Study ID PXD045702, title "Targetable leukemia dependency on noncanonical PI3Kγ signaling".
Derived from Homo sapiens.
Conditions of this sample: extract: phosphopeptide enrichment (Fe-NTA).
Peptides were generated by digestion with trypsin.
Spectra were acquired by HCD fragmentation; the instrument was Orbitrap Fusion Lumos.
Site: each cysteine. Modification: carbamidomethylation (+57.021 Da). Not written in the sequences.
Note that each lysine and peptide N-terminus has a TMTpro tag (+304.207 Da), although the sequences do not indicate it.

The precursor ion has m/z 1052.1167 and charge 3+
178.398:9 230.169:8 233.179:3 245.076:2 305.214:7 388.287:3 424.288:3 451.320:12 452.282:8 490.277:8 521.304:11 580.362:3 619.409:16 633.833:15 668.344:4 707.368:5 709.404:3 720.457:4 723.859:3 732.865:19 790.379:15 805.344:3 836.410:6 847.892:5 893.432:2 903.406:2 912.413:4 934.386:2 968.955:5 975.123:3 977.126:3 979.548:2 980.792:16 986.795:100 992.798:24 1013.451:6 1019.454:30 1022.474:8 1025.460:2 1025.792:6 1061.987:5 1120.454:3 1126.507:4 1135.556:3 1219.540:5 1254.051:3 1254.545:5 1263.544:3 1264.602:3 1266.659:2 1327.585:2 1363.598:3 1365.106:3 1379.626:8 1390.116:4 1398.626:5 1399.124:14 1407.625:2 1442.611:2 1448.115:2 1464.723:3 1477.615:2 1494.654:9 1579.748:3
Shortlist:
* FS(+79.97)GEEGEIEDDES(+79.97)GTENREEK (0.99)
Calculated mass: 3153.3198 Da | Bond coverage: 10 of 20 | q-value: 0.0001 | Species: Homo sapiens | Observed mass: 3153.328 Da | Order not shown by the fragments: S2-E4, G6-E7, I8-D10, D11-S13, G14-E16, N17-R18
Explained peaks:
178.398 9 ?
230.169 8 ?
233.179 3 ?
245.076 2 int(ED)
305.214 7 cleaved tag
388.287 3 ?
424.288 3 a1
451.320 12 y1
452.282 8 b1
490.277 8 y5++
521.304 11 b2-H3PO4
580.362 3 y2
619.409 16 ?
633.833 15 y8++
668.344 4 y9-H3PO4++
707.368 5 b4-H3PO4
709.404 3 y3
720.457 4 ?
723.859 3 ?
732.865 19 y10-H3PO4++
790.379 15 y11-H3PO4++
805.344 3 b4
836.410 6 b5-H3PO4
847.892 5 y12-H3PO4++
893.432 2 b6-H3PO4
903.406 2 ?
912.413 4 y13-H3PO4++
934.386 2 b5
968.955 5 y14-H3PO4++
975.123 3 ?
977.126 3 ?
979.548 2 y5
980.792 16 ?
986.795 100 ?
992.798 24 ?
1013.451 6 ?
1019.454 30 parent-H3PO4+++
1022.474 8 b7-H3PO4
1025.460 2 ?
1025.792 6 ?
1061.987 5 y16-H3PO4++
1120.454 3 b7
1126.507 4 y17-H3PO4++
1135.556 3 b8-H3PO4
1219.540 5 y19-H3PO4++
1254.051 3 ?
1254.545 5 ?
1263.544 3 ?
1264.602 3 b9-H3PO4
1266.659 2 y8
1327.585 2 ?
1363.598 3 ?
1365.106 3 ?
1379.626 8 b10-H3PO4
1390.116 4 ?
1398.626 5 ?
1399.124 14 ?
1407.625 2 ?
1442.611 2 ?
1448.115 2 ?
1464.723 3 y10-H3PO4
1477.615 2 b10
1494.654 9 b11-H3PO4
1579.748 3 y11-H3PO4